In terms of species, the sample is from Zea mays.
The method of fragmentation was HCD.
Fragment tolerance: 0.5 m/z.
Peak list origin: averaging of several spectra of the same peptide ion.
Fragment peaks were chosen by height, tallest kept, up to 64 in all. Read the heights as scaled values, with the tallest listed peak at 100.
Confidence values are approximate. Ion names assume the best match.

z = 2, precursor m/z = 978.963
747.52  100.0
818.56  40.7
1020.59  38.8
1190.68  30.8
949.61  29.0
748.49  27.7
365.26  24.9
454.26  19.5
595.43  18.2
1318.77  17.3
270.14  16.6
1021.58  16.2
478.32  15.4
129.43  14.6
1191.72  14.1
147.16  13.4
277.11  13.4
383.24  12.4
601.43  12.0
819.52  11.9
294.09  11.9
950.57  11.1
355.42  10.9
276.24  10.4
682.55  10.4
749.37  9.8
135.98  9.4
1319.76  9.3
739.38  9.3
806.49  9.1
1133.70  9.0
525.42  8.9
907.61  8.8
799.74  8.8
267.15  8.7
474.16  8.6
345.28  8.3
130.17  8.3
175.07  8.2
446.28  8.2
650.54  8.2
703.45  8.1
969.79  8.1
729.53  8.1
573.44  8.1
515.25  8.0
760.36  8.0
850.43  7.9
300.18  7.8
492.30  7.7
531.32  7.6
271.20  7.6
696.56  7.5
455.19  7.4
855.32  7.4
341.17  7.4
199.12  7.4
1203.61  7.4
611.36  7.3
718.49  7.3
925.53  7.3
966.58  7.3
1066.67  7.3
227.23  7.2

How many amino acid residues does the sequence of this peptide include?
Peptide length = 20 residues.

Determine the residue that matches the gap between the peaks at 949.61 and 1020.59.
That is a gap of 70.98, so it matches alanine (A) (residue mass 71.04).

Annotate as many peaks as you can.
y7 at 747.52 | y8 at 818.56 | y10 at 1020.59 | y12 at 1190.68 | y9 at 949.61 | y7 13C at 748.49 | y3 at 365.26 | y14 at 1318.77 | y10 13C at 1021.58 | y4 at 478.32 | y12 13C at 1191.72 | y1 at 147.16 | y8 13C at 819.52 | b3 at 276.24 | y14 13C at 1319.76 | a8 at 739.38 | b9-H2O at 806.49 | y11 at 1133.70 | y1-NH3 at 130.17 | y6 at 650.54 | y7-H2O at 729.53 | b5 at 492.30 | a6 at 611.36

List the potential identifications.
GAFESM(ox)GAGLAMAPGDIAFK
Estimated confidence: 99%